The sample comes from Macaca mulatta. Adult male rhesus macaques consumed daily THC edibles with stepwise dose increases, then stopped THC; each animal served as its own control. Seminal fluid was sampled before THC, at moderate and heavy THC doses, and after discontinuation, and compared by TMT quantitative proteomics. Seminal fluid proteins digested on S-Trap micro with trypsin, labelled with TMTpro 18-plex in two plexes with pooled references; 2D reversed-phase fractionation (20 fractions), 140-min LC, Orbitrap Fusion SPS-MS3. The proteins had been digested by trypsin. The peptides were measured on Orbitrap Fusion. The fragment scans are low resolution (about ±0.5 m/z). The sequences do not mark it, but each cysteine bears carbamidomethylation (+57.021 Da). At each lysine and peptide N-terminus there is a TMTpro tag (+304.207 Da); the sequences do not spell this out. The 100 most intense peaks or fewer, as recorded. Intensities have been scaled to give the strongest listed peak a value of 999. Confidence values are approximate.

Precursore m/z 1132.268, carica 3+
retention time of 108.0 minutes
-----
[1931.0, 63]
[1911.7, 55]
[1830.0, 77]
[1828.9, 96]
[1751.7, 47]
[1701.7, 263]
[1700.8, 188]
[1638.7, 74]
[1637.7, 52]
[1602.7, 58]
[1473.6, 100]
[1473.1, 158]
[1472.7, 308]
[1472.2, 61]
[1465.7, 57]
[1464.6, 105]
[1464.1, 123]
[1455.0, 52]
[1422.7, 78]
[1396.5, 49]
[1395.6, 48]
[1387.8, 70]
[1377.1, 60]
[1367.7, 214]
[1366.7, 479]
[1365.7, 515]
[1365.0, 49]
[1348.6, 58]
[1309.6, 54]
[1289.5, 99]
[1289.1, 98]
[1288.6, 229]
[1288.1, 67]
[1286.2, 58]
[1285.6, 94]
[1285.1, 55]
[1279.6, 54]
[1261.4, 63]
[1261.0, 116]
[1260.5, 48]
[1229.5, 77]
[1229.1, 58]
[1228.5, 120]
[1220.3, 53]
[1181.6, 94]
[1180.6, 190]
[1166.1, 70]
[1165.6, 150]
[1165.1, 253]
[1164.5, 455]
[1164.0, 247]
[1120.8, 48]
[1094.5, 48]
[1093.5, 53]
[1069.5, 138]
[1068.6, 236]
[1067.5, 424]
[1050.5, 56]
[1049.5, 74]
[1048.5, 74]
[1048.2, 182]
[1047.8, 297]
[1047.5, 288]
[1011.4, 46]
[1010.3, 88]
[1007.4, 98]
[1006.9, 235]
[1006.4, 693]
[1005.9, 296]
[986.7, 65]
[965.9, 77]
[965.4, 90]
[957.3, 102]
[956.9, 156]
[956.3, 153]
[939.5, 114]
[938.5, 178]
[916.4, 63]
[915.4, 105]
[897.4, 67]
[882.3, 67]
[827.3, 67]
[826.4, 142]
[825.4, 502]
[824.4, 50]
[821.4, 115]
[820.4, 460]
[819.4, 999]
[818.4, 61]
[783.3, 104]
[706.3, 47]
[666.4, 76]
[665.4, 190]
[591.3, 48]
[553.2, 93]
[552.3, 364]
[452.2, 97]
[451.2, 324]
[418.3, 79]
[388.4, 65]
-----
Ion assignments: {"451.2": "y1 +K", "552.3": "y2 +T", "665.4": "y3 +L", "825.4": "y4 +C", "938.5": "y5 +L", "1067.5": "y6 +E", "1180.6": "y7 +I", "1365.7": "y9 +GQ", "783.3": "y11^2 +TV", "1288.6": "y20^2", "418.3": "b1 +I", "706.3": "b3 +QC", "819.4": "b4 +L", "1602.7": "b11", "1701.7": "b12 +V", "915.4": "b13^2 +Q", "1931.0": "b14 +T", "965.9": "b14^2", "1164.5": "b18^2", "1229.1": "b19^2 +E", "1285.6": "b20^2 +L", "1472.7": "b23^2 +CLT", "1049.5": "y6-18", "1348.6": "y9-17", "1279.6": "y20-18^2", "956.9": "b14-18^2", "1006.4": "b15-18^2", "1464.1": "b23-18^2 or b23-17^2", "452.2": "y1 isotope", "553.2": "y2 isotope", "666.4": "y3 isotope", "820.4": "b4 isotope", "826.4": "y4 isotope", "939.5": "y5 isotope", "1068.6": "y6 isotope", "1181.6": "y7 isotope", "1366.7": "y9 isotope"}
Proposed peptides:
#1 IQCLPPSQ(deam)DEEVQTVGQIELCLTK: uncertain
#2 IQCLPPSQDEEVQTVGQ(deam)IELCLTK: outside chance
#3 IQCLPPSQDEEVQTVGQIELCLTK via the M+1 peak: outside chance
#4 IQCLPPSQDEEVQ(deam)TVGQIELCLTK: outside chance
Source protein: Ribonuclease T2 (RNASET2, F7ASF6); Residues: 182-205; Taxon: Macaca mulatta; Measured neutral mass: 3393.782 Da